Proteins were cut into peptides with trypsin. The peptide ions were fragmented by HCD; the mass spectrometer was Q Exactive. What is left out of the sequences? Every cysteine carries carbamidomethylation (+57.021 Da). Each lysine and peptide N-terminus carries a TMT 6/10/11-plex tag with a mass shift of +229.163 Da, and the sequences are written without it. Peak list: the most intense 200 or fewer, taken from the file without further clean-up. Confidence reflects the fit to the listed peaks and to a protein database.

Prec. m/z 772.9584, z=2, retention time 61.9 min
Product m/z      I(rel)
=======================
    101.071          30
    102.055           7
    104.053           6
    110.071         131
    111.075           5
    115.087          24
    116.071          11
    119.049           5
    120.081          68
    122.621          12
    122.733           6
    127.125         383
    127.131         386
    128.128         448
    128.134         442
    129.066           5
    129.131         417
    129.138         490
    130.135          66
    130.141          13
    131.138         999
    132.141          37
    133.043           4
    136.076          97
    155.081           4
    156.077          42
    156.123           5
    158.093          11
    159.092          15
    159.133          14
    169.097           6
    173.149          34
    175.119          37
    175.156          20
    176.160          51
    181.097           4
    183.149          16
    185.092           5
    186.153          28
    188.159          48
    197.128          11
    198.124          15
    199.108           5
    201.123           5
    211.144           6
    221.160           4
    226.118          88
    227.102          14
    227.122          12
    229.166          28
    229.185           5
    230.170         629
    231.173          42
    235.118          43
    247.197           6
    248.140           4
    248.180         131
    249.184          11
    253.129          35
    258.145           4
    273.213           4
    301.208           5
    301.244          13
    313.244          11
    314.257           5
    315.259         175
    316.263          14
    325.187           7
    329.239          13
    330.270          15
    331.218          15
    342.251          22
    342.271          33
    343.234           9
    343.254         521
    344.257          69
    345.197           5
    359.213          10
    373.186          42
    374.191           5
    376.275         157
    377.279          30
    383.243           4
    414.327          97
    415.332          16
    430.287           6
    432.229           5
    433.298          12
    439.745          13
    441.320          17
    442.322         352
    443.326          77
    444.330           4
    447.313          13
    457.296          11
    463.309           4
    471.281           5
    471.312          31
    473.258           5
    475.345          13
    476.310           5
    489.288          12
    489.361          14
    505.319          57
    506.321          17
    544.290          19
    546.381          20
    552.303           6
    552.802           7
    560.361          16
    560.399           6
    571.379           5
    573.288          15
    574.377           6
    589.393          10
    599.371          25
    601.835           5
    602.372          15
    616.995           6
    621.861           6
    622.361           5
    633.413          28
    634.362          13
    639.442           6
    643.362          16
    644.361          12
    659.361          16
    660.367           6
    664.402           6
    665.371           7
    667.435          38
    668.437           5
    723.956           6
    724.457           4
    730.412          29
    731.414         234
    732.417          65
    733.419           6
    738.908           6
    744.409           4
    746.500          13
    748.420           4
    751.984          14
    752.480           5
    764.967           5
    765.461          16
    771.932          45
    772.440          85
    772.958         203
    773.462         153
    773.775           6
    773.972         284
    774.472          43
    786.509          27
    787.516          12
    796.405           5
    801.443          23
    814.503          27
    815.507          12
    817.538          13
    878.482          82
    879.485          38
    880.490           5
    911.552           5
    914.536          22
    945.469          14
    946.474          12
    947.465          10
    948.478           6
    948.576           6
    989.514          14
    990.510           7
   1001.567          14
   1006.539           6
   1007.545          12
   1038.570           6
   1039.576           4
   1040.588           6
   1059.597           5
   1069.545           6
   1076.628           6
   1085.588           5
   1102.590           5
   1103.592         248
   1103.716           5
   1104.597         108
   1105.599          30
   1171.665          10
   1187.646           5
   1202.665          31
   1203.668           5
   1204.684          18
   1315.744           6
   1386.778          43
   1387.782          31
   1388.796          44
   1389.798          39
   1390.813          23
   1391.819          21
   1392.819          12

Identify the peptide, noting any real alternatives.
LVPQFPEEK
Certainty: near certain, 99%

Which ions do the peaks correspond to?
imm. Q = 101.071; imm. E = 102.055; imm. F = 120.081; tag reporter = 127.125; tag reporter = 127.131; tag reporter = 128.128; tag reporter = 128.134; tag reporter = 129.131; tag reporter = 129.138; tag reporter = 130.135; tag reporter = 130.141; tag reporter = 131.138; tag reporter M+1 = 132.141; internal-VP = 197.128; internal-PQ-CO = 198.124; internal-PE-CO = 199.108; internal-PQ = 226.118; internal-PE = 227.102; internal-PQ M+1 = 227.122; whole tag = 230.170; whole tag M+1 = 231.173; a1 = 315.259; a1 M+1 = 316.263; internal-VPQ = 325.187; b1 = 343.254; b1 M+1 = 344.257; internal-PQF = 373.186; internal-PQF M+1 = 374.191; y1 = 376.275; y1 M+1 = 377.279; a2 = 414.327; a2 M+1 = 415.332; y5²⁺ = 439.745; b2 = 442.322; b2 M+1 = 443.326; b2 M+2 = 444.330; y2 = 505.319; y2 M+1 = 506.321; y7²⁺ = 552.303; y7²⁺ M+1 = 552.802; y8²⁺ = 601.835; y3 = 634.362; a4 = 639.442; b4 = 667.435; b4 M+1 = 668.437; y4 = 731.414; y4 M+1 = 732.417; y4 M+2 = 733.419; p²⁺ = 772.958; p²⁺ M+1 = 773.462; a5 = 786.509; a5 M+1 = 787.516; b5 = 814.503; b5 M+1 = 815.507; y5 = 878.482; y5 M+1 = 879.485; y5 M+2 = 880.490; b6 = 911.552; y6-NH3 = 989.514; y6-NH3 M+1 = 990.510; y6 = 1006.539; y7-H2O = 1085.588; y7 = 1103.592; y7 M+1 = 1104.597; y7 M+2 = 1105.599; y8 = 1202.665; y8 M+1 = 1203.668

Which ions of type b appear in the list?
b1, b2, b4, b5 and b6.

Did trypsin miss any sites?
No missed cleavages.

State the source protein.
Xanthine dehydrogenase/oxidase (M1ZML5), residues 320 to 328; the same sequence is also encoded elsewhere (other genes: 1).